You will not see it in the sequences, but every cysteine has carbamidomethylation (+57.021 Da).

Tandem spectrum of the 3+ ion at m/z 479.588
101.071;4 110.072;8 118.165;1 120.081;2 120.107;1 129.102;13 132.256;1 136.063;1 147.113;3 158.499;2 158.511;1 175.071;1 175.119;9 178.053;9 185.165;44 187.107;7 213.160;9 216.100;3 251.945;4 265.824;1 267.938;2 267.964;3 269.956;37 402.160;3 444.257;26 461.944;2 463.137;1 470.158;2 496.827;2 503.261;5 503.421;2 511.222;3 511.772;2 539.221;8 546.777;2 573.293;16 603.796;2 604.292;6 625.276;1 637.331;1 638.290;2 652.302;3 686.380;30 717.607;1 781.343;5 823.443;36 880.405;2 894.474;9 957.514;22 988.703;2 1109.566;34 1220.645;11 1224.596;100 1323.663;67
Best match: IVDSQAHLEPATR
Reliability: 99%
Other contenders: none
Formula: C61H101N19O21
Intensity explained: 72%
Backbone bonds with an ion: 10 of 12
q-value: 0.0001
From protein: Uncharacterized tRNA/rRNA methyltransferase LasT (lasT, P37005)
Location: 33-45
Species: Escherichia coli
Observed mass: 1435.742 Da
Residues the ladder does not order: P10-T12
What each peak is:
mz,ion
175.119,y1
444.257,y4
573.293,y5
686.380,y6
823.443,y7
894.474,y8
511.772,y9++
1109.566,y10
1224.596,y11
1323.663,y12
213.160,b2
503.261,y9-NH3++
546.777,y10-NH3++
603.796,y11-H2O++
604.292,y11-NH3++
185.165,a2
216.100,int SQ
402.160,int DSQA
101.071,immonium Q
110.072,immonium H

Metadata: Material from Escherichia coli was analysed. The sample: strain: chi1488 (minicell-producing); material: minicells (cell poles); extract: anti-GFP pull-down of MS2-GFP-bound RNA, on-bead tryptic digest. Digestion was done with trypsin. Data were collected on Q Exactive Plus. Charge deconvolution was applied to those fragments whose charge was readable.